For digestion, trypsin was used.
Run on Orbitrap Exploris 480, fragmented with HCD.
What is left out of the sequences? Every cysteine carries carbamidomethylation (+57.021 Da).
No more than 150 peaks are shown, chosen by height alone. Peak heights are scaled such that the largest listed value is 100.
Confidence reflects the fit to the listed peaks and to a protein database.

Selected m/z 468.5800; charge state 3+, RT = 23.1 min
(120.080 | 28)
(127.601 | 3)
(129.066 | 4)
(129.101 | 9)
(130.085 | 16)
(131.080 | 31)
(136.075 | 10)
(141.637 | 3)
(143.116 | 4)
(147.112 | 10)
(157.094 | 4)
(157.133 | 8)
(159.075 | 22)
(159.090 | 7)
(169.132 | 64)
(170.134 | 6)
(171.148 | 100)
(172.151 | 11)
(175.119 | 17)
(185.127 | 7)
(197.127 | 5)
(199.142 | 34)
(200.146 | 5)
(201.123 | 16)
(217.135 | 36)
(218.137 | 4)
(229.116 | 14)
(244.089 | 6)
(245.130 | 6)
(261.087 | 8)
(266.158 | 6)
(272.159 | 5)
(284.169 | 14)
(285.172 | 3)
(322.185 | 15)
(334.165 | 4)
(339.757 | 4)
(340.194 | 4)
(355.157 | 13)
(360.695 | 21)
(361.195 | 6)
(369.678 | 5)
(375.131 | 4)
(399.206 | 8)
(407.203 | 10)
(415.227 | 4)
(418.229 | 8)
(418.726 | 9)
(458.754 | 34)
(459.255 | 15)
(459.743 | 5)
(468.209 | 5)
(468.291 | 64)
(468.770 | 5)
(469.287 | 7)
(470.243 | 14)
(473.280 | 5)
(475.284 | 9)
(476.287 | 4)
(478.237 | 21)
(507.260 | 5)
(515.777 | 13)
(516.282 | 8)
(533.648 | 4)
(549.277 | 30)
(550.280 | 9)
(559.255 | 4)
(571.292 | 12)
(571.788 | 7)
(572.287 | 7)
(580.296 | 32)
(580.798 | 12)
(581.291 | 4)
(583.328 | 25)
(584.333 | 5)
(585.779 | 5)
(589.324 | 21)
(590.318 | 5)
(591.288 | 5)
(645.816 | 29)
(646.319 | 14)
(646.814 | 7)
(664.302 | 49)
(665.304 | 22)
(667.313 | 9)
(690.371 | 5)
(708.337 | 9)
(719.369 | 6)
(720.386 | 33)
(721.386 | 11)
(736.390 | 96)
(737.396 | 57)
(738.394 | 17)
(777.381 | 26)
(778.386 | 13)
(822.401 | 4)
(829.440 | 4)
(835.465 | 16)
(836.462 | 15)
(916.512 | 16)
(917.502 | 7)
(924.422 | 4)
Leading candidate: LMENPVHLASHR
Confidence: 0.99
Chemical formula: C60H98N20O17S
Error: +3.0 ppm
Cleavages seen: 9 of 11
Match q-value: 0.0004
Assignments: 175.119 [y1], 399.206 [y3], 470.243 [y4], 583.328 [y5], 720.386 [y6], 360.695 [y6++], 916.512 [y8], 458.754 [y8++], 515.777 [y9++], 580.296 [y10++], 645.816 [y11++], 245.130 [b2], 507.260 [y9-NH3++], 571.292 [y10-H2O++], 667.313 [b6-NH3], 217.135 [a2], 272.159 [internal-LAS], 322.185 [internal-HLA], 375.131 [internal-MEN], 218.137 [a2 isotope], 361.195 [y6++ isotope], 459.255 [y8++ isotope], 516.282 [y9++ isotope], 571.788 [y10-H2O++ isotope], 572.287 [y10-H2O++ 2nd isotope], 580.798 [y10++ isotope], 584.333 [y5 isotope], 646.319 [y11++ isotope], 721.386 [y6 isotope]